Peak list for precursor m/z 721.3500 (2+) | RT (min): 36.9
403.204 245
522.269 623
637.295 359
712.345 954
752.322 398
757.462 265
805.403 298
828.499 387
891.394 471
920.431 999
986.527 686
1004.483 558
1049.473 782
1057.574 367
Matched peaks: 522.269 is y4 | 637.295 is y5 | 752.322 is y6 | 805.403 is b6 | 403.204 is b6^2+ | 920.431 is b7 | 1049.473 is b8 | 891.394 is y7-NH3 | 1004.483 is y8-NH3 | 712.345 is p-H2O^2+
Suggested sequence: FSWLRDDEFAR (90%)
Elemental formula: C66H92N18O19
Precursor error: +4.7 ppm
Explained intensity: 77%
Bond coverage: 4 of 10
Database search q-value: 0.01
Stretches of unproven order: F1-R5, F9-R11

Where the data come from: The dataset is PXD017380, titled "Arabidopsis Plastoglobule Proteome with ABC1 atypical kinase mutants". The sample under study is from Arabidopsis thaliana. Peptides were produced with trypsin as the protease. Acquisition was done on Q Exactive.